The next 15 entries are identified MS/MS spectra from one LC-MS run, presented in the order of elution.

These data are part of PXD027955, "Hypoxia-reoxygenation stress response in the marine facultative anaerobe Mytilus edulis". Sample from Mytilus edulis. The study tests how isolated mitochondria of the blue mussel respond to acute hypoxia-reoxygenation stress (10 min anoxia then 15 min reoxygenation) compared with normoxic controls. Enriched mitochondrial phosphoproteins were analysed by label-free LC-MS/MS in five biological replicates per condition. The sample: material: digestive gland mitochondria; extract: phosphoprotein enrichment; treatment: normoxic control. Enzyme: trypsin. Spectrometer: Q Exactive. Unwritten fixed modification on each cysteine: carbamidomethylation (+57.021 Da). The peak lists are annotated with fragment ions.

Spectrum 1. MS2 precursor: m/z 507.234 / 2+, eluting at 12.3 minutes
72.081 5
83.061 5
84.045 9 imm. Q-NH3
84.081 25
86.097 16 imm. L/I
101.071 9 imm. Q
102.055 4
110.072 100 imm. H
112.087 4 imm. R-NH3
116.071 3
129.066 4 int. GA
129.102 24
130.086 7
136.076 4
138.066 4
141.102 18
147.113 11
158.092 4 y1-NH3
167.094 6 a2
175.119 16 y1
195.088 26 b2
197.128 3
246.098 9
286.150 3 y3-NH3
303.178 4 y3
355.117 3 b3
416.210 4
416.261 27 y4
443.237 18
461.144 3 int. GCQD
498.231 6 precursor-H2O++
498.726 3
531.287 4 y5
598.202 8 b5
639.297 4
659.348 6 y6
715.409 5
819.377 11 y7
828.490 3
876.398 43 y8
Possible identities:
* HGCQDIGAR | confident, 99%

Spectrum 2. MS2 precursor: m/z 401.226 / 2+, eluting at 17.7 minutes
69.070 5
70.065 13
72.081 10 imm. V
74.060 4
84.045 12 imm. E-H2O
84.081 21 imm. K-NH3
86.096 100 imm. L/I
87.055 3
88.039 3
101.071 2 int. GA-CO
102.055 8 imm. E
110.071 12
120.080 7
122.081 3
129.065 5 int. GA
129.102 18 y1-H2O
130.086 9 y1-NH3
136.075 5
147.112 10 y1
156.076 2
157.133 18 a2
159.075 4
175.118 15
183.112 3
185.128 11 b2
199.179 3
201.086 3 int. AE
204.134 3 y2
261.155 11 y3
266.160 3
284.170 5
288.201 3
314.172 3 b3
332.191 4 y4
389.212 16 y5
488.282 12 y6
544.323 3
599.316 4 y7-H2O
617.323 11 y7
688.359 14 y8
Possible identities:
* IAEVGAGGK | confident, 99%

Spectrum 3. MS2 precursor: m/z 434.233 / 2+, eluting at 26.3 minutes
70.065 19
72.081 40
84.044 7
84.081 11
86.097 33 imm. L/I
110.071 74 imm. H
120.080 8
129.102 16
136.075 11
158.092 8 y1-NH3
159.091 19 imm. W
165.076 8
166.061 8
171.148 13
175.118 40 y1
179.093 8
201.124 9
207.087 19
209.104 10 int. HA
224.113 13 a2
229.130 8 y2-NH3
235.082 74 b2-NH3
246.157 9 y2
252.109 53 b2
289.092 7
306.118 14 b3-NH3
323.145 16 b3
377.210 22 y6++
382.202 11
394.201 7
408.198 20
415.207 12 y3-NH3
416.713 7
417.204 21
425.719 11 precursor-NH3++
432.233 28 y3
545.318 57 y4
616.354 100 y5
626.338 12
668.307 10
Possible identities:
* NHAIWAR | confident, 99%

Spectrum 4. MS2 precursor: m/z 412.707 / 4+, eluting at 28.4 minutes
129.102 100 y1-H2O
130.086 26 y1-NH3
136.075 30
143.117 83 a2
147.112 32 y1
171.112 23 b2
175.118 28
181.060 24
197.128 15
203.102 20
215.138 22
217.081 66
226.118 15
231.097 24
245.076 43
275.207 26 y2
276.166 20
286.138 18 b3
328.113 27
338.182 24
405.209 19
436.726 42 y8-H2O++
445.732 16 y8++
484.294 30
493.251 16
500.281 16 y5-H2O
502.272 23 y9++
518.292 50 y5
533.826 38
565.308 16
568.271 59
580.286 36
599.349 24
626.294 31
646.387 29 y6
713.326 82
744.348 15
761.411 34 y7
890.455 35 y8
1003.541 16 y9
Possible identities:
* AVDETEIEDKGGEKK | confident, 99%

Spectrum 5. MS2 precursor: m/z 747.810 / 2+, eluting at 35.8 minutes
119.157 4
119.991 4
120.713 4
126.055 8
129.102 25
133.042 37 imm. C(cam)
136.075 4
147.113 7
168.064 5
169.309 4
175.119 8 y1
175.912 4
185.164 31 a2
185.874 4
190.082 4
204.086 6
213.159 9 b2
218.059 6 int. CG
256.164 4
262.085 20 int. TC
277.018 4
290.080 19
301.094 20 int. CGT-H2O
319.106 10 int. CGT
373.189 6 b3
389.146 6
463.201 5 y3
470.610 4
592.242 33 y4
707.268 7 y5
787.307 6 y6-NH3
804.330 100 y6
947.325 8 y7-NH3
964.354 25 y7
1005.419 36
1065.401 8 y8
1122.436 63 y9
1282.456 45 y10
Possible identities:
* VLCGTCPDEQCR | confident, 99%

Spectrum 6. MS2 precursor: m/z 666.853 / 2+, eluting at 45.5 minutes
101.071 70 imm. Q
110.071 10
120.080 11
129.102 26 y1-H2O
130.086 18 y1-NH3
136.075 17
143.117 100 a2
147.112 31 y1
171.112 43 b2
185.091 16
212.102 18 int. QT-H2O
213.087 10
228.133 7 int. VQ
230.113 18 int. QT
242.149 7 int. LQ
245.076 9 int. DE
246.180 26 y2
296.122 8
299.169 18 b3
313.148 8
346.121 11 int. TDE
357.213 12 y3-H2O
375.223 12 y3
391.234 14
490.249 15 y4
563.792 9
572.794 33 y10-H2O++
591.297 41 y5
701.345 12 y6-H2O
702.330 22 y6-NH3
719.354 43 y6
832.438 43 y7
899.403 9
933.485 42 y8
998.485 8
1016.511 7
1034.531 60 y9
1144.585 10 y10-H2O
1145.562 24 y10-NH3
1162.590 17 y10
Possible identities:
* AVQTTLQTDEVK | confident, 99%

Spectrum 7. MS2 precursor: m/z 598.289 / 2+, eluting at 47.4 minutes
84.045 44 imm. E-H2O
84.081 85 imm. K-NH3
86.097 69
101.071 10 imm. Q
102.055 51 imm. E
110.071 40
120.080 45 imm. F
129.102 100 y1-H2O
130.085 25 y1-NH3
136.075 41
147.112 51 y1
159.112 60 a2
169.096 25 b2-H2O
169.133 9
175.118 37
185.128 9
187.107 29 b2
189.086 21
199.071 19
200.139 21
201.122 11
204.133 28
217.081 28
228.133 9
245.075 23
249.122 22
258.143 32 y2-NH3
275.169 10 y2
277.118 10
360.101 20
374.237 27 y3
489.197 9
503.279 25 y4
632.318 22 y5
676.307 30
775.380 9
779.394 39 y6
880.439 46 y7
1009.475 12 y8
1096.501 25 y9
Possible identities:
* VSETFEEVQK | fairly confident, 90%

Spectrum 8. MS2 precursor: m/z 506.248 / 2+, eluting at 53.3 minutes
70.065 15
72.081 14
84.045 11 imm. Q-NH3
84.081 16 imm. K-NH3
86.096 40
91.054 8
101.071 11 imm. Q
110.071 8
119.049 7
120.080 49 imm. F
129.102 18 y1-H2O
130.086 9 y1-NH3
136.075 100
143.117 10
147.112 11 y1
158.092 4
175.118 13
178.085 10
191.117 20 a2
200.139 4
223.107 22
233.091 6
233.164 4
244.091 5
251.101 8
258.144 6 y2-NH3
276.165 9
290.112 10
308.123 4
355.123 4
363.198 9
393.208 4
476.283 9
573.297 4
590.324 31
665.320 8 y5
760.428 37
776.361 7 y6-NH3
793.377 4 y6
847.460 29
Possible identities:
* AFQDQFQK | fairly confident, 90%

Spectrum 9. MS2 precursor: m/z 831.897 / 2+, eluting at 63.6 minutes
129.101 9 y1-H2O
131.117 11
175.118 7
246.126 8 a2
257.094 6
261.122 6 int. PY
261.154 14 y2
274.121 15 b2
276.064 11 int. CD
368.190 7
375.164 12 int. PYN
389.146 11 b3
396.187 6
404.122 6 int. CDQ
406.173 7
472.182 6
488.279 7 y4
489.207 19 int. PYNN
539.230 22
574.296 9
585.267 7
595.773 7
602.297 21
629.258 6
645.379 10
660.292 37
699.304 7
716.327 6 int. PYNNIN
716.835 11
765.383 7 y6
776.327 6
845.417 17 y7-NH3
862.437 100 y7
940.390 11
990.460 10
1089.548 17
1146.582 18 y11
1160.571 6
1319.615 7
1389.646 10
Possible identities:
* LCDQGGGIPYNNINK | confident, 99%

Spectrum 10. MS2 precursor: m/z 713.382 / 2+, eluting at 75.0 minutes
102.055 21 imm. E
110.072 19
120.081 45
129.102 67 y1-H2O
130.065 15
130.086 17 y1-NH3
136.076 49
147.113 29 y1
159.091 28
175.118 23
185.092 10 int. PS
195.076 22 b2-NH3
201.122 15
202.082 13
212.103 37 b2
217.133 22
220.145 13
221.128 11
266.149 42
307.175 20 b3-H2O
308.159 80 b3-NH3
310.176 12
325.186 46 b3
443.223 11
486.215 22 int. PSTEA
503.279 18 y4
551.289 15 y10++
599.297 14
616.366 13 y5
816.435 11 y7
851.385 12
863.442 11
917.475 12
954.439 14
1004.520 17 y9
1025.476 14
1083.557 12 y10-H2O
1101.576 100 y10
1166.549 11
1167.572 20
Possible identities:
* NPLPSTEAINLEK | confident, 99%

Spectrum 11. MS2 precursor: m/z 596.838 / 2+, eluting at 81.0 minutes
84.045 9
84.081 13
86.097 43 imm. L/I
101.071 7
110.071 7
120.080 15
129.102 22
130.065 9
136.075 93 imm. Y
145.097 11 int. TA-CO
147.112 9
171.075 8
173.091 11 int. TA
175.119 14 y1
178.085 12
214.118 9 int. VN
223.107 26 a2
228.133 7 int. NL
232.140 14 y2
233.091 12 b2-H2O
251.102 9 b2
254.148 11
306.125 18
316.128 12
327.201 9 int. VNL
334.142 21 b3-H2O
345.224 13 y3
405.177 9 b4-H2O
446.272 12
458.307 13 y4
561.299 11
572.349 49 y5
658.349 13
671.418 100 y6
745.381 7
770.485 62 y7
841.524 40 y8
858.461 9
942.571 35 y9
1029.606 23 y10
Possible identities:
* YSTAVVNLIGR | confident, 99%

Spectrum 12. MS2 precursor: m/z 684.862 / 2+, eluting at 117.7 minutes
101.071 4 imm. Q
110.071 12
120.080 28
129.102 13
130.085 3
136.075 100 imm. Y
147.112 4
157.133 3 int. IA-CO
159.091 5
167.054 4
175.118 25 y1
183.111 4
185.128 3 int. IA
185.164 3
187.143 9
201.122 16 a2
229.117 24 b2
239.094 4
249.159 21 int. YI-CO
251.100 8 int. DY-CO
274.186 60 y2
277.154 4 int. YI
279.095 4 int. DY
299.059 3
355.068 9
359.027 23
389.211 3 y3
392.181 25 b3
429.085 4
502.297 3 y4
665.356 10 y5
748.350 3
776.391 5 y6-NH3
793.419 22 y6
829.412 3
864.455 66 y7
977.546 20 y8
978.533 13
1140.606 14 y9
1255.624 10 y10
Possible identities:
* IDYIAQYLDVR | confident, 99%

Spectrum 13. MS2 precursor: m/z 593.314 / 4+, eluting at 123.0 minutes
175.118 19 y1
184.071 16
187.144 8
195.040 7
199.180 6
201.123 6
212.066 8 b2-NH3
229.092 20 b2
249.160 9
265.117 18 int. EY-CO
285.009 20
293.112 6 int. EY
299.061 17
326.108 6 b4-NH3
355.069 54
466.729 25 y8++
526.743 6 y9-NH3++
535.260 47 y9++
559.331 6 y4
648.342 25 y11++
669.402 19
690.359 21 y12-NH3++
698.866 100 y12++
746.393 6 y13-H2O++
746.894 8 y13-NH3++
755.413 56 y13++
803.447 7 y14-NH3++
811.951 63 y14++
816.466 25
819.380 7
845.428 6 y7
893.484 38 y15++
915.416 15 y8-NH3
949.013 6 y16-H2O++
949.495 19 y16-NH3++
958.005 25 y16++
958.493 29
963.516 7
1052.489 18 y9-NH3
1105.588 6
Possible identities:
* NNGGIEYLITLLHSGNDEVRR | fairly confident, 90%

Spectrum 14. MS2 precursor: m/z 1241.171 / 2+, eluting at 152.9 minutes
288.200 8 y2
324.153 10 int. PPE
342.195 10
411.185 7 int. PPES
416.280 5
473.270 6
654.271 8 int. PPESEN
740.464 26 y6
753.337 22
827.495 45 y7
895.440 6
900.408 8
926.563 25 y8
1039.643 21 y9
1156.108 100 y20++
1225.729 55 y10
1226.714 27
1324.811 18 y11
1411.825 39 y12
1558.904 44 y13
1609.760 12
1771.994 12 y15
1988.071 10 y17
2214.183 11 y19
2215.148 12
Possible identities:
* GLPPESENVFSVWLVSPLLELR | confident, 99%

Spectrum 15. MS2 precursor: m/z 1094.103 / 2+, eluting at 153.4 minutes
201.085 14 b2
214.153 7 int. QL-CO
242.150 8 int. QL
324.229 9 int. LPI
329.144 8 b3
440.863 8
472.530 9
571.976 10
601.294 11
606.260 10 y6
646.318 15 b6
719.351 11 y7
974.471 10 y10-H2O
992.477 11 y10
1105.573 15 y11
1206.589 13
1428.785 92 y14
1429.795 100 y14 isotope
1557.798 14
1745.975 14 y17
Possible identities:
* AEQLGFLPIILSSVLDGEASK | fairly confident, 90%